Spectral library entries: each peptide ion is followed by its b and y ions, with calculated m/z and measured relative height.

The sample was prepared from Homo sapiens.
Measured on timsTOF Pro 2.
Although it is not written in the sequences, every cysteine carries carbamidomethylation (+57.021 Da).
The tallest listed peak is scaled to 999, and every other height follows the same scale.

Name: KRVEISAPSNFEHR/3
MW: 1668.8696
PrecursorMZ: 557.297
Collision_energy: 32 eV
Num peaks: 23
285.203 241 b2
312.178 368 y2
313.703 508 b5++
392.737 546 b7++
395.186 483 y6++
441.220 254 y3
443.712 999 y7++
479.230 305 y8++
484.780 398 b9++
513.314 254 b4
541.801 233 b10++
588.289 296 y4
626.398 288 b5
702.332 140 y5
713.430 271 b6
771.395 186 y13++
784.468 597 b7
789.364 584 y6
886.417 724 y7
957.454 588 y8
968.552 343 b9
1044.486 186 y9
1082.595 267 b10

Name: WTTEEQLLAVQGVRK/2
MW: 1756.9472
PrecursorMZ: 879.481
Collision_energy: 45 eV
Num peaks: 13
288.134 852 b2
459.304 736 y4
518.225 883 b4
587.362 337 y5
647.267 662 b5
757.468 273 y7
870.552 694 y8
888.410 116 b7
983.636 610 y9
1001.494 999 b8
1111.695 116 y10
1240.737 505 y11
1369.780 526 y12

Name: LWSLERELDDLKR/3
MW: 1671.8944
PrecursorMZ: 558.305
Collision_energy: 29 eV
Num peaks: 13
300.171 275 b2
387.203 100 b3
416.298 338 y3
522.793 280 y8++
531.325 175 y4
587.315 411 y9++
643.857 170 y10++
646.352 243 y5
687.373 999 y11++
759.436 105 y6
780.412 315 y12++
888.479 205 y7
1257.611 115 b10

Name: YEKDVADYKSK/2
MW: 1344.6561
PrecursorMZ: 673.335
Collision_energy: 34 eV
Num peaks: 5
525.303 494 y4
635.304 999 b5
711.367 670 y6
821.368 646 b7
925.463 658 y8

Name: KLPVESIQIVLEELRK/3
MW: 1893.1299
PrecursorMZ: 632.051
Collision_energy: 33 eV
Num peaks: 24
416.298 279 y3
438.307 430 b4
443.771 457 y7++
448.266 360 b8++
504.808 301 b9++
545.341 381 y4
567.350 258 b5
620.885 564 y10++
654.382 462 b6
674.383 526 y5
675.406 360 b12++
728.922 596 y12++
767.466 387 b7
778.456 387 y13++
787.467 945 y6
826.983 999 y14++
883.525 328 y15++
886.536 419 y7
895.525 311 b8
999.620 457 y8
1008.609 719 b9
1107.677 279 b10
1127.678 446 y9
1240.762 489 y10